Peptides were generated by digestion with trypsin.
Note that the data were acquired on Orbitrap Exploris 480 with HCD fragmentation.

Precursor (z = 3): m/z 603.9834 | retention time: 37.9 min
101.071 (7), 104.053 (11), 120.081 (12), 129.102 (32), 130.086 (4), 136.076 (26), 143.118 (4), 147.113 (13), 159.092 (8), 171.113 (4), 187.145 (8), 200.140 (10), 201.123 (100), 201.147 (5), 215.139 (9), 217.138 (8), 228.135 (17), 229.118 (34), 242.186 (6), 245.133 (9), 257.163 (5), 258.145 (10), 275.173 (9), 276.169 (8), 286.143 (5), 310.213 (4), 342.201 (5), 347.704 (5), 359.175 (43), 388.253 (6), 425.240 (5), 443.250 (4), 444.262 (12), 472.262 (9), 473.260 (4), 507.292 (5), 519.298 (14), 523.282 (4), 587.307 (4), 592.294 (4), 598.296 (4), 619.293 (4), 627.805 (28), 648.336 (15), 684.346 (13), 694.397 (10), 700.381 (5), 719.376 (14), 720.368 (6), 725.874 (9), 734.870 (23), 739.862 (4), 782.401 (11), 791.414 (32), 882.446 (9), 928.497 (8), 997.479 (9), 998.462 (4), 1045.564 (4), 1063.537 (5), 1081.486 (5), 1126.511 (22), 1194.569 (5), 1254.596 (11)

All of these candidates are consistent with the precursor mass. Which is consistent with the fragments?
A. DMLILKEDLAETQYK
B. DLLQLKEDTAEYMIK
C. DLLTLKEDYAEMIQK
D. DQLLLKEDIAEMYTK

Answer: C, DLLTLKEDYAEMIQK. Count of matched b and y ions: 1 for A, 5 for B, 17 for C and 1 for D.

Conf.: very strong, 99%
Peak assignments: 101.071 immonium Q, 104.053 immonium M, 129.102 y1-H2O, 130.086 y1-NH3, 136.076 immonium Y, 147.113 y1, 187.145 LT-CO internal, 201.123 a2, 215.139 LT internal, 217.138 MI-CO internal, 229.118 b2, 242.186 LK internal, 245.133 MI internal, 257.163 y2-H2O, 258.145 y2-NH3, 275.173 y2, 342.201 b3, 388.253 y3, 425.240 b4-H2O, 443.250 b4, 519.298 y4, 619.293 y10-NH3²⁺, 627.805 y10²⁺, 648.336 y5, 684.346 y11²⁺, 719.376 y6, 725.874 y12-H2O²⁺, 734.870 y12²⁺, 782.401 y13-H2O²⁺, 791.414 y13²⁺, 882.446 y7, 928.497 b8, 1126.511 y9, 1254.596 y10